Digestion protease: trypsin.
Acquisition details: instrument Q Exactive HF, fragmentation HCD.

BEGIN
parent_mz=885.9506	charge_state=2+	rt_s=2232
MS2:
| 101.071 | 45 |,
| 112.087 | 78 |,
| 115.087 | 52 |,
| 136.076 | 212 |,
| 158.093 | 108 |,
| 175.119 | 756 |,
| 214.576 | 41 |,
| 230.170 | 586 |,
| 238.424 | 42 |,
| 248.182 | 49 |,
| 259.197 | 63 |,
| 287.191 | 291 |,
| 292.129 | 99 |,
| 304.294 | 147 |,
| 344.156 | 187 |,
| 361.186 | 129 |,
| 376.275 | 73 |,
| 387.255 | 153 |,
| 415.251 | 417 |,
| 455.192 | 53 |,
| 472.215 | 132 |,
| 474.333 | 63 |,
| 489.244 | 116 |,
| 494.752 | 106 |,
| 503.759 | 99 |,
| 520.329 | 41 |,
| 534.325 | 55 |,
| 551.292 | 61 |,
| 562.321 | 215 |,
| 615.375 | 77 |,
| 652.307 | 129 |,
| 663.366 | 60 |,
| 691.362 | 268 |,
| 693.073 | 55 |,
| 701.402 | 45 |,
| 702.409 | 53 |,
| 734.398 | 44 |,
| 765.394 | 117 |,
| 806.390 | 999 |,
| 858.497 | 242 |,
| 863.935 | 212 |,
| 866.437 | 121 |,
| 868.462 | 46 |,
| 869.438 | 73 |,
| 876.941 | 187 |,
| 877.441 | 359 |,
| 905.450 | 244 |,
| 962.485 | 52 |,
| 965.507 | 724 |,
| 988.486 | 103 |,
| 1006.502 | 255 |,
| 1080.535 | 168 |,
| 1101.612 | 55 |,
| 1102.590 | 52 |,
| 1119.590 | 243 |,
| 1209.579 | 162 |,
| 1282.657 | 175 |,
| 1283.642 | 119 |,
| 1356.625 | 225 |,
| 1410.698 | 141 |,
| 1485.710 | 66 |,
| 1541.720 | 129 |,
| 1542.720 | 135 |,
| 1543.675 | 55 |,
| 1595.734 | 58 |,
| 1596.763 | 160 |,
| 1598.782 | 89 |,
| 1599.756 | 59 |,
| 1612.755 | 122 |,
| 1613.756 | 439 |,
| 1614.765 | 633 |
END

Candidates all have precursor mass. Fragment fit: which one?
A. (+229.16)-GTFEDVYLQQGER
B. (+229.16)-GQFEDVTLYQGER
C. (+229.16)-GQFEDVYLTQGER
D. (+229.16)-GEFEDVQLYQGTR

B
Series b and y, matched ions: 7 for A, 20 for B, 17 for C and 3 for D.

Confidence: 0.99
Annotation: 175.119 -> y1 | 361.186 -> y3 | 489.244 -> y4 | 652.307 -> y5 | 765.394 -> y6 | 866.437 -> y7 | 965.507 -> y8 | 1080.535 -> y9 | 1209.579 -> y10 | 287.191 -> b1 | 415.251 -> b2 | 562.321 -> b3 | 691.362 -> b4 | 806.390 -> b5 | 905.450 -> b6 | 1006.502 -> b7 | 1119.590 -> b8 | 1282.657 -> b9 | 1410.698 -> b10 | 1596.763 -> b12 | 158.093 -> y1-NH3 | 344.156 -> y3-NH3 | 472.215 -> y4-NH3 | 988.486 -> b7-H2O | 259.197 -> a1 | 387.255 -> a2 | 534.325 -> a3 | 663.366 -> a4 | 876.941 -> precursor-H2O^2 | 877.441 -> precursor-NH3^2 | 292.129 -> internal YQ | 101.071 -> Imm-Q | 112.087 -> Imm-R-NH3 | 136.076 -> Imm-Y | 230.170 -> intact tag